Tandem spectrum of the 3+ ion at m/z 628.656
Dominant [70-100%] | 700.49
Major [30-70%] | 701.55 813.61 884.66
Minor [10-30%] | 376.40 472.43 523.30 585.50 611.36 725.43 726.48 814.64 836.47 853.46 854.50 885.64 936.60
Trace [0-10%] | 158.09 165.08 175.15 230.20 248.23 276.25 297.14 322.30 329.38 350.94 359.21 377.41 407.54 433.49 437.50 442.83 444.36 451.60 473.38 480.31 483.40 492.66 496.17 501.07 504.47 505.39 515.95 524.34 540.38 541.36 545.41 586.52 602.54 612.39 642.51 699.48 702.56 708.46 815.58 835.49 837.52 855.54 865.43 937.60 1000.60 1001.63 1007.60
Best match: (+229.16)-ELLDLAM(+15.99)QNAW(+31.99)FR 90%
PTMs: a TMT 6/10/11-plex tag on the N-terminus, oxidation on M7 and dioxidation on W11
Molecular formula: C81[13C]4H131N20[15N]O25S
Theoretical neutral mass: 1882.9450 Da
Intensity explained: 73%
Cleavages seen: 12 of 12
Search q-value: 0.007
Protein's organism: Homo sapiens
Measured neutral mass: 1882.946 Da
Peaks accounted for: 700.49 (b4); 813.61 (b5); 701.55 (b4 M+1); 884.66 (b6); 725.43 (y5); 853.46 (y6); 611.36 (y4); 523.30 (y3-NH3); 472.43 (b2); 814.64 (b5 M+1); 885.64 (b6 M+1); 836.47 (y6-NH3); 854.50 (y6 M+1); 585.50 (b3); 726.48 (y5 M+1); 322.30 (y2); 540.38 (y3); 175.15 (y1); 359.21 (b1); 524.34 (y3-NH3 M+1); 837.52 (y6-NH3 M+1); 612.39 (y4 M+1); 473.38 (b2 M+1); 1000.60 (y7); 444.36 (a2); 442.83 (b6++); 1001.63 (y7 M+1); 586.52 (b3 M+1)

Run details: Derived from Homo sapiens. Protein cleavage by trypsin. Instrument = Orbitrap Fusion; fragmentation = HCD. Low-resolution MS/MS; allow 0.5 m/z on fragment masses.